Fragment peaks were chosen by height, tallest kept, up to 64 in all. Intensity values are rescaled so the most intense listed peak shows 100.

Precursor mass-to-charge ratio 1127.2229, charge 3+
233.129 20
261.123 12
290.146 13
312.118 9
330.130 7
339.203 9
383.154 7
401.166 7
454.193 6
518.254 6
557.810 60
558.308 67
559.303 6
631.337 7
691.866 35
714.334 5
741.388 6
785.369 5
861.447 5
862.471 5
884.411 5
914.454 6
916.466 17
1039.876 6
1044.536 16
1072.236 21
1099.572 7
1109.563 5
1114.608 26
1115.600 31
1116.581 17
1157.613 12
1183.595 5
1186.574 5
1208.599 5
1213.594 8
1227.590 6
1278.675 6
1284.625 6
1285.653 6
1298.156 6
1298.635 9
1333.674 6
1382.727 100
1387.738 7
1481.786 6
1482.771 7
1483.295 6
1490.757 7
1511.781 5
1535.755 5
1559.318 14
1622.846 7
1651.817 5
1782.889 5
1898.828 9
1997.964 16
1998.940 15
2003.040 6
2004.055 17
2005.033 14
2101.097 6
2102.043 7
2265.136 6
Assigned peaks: 290.146 is y2, 312.118 is b3-18, 330.130 is b3, 339.203 is internal PQL, 383.154 is b4-18, 401.166 is b4, 454.193 is b5-18, 518.254 is y4, 631.337 is y5, 691.866 is y12^2+, 714.334 is b7, 741.388 is y13^2+, 785.369 is b8, 916.466 is y8, 1044.536 is y9, 1157.613 is y10, 1285.653 is y11, 1298.156 is y23^2+, 1333.674 is y24^2+, 1382.727 is y12, 1481.786 is y13, 1782.889 is y16, 1997.964 is b19
Candidate sequences:
#1 EEAAAELAGDLYNHITEAVPQLQGEVLLDDR [0.90]
Mods: none
Molecular formula: C146H231N39O53
Precursor mass error: -3.3 ppm
Share of listed intensity explained: 39%
Bonds covered: 14 of 30
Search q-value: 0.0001
Source protein: Probable proline--tRNA ligase, mitochondrial (PARS2, A0AAA9T877)
Position in protein: 383-413
Protein's organism: Bos taurus
Neutral mass: 3378.647 Da
Order not fixed by the main ion series: E1-A3, A5-L7, G9-I15, T16-A18, G24-V26, L28-D29, D30-R31

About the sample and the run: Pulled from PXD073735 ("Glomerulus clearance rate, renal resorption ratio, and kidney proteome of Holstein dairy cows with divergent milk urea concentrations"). The sample was sourced from Bos taurus. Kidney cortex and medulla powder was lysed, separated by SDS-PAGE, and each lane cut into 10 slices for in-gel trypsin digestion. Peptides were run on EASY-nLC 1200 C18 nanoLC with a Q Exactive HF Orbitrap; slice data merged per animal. Experimental condition: strain: German Holstein; material: kidney cortex and medulla; medium: total mixed ration, 15% crude protein. enzyme=trypsin. Acquisition instrument: Q Exactive HF.